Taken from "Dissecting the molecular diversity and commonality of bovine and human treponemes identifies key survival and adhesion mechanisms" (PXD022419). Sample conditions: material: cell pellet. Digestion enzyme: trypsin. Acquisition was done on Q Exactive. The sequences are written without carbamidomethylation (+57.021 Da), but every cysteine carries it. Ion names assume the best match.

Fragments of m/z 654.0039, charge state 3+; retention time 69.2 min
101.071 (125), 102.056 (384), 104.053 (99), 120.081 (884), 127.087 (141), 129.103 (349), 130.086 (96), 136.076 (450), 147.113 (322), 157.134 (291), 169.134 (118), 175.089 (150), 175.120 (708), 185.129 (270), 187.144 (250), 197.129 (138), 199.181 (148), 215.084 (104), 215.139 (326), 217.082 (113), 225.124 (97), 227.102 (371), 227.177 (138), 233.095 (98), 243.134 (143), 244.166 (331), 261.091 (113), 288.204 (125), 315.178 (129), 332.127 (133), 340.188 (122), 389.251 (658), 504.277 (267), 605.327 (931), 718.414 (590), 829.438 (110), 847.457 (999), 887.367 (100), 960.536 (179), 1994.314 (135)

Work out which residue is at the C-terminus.
R, that is, arginine.

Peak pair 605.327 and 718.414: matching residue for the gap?
The spacing comes out at 113.087. That corresponds to leucine or isoleucine (L/I), residue mass 113.084.

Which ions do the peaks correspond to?
175.120,y1 +R
288.204,y2 +I
389.251,y3 +T
504.277,y4 +D
605.327,y5 +T
718.414,y6 +L
847.457,y7 +E
960.536,y8 +L
185.129,b2 +IA
829.438,y7-H2O
157.134,a2
187.144,int(LT-CO)
197.129,int(LT-H2O)
199.181,int(LL-CO)
215.139,int(LT)
217.082,int(ES)
225.124,int(EL-H2O)
227.102,int(PE)
227.177,int(LL)
233.095,int(ME-CO)
243.134,int(EL)
261.091,int(ME)
332.127,int(AME)
340.188,int(PEL)
102.056,imm E
104.053,imm M

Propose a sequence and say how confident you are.
IAMEESPELLELTDTIR - 99%

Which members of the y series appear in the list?
y1, y2, y3, y4, y5, y6, y7 and y8.